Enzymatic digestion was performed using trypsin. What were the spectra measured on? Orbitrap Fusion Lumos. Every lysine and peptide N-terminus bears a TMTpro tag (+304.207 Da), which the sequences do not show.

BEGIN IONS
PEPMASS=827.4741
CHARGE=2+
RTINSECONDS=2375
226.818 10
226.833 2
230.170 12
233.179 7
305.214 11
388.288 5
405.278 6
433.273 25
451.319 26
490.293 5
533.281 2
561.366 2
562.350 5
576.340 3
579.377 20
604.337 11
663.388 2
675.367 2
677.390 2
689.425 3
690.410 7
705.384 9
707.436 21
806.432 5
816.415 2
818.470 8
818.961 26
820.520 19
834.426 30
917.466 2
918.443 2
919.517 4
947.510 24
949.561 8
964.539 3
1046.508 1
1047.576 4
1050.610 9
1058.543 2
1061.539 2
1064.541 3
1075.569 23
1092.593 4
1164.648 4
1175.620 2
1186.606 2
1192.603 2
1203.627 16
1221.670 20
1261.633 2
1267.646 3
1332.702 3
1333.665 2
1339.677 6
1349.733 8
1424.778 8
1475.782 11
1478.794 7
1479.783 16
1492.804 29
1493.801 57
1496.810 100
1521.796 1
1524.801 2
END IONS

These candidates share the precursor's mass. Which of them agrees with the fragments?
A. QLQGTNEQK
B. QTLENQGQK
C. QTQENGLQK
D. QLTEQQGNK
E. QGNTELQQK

QGNTELQQK, choice E. Matched b and y ions per candidate: 6 for A, 6 for B, 6 for C, 4 for D and 16 for E.

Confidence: 99%
Ion assignments:
y1 451.319
y2 579.377
y3 707.436
y4 820.520
y5 949.561
y6 1050.610
y7 1164.648
y8 1221.670
b1 433.273
b2 490.293
b3 604.337
b4 705.384
b5 834.426
b6 947.510
b7 1075.569
b8 1203.627
y2-H2O 561.366
y2-NH3 562.350
y3-H2O 689.425
y3-NH3 690.410
b5-H2O 816.415
b7-NH3 1058.543
b8-NH3 1186.606
a1 405.278
a3 576.340
a4 677.390
a5 806.432
a6 919.517
a7 1047.576
p-H2O++ 818.470
p-NH3++ 818.961
tag ion 305.214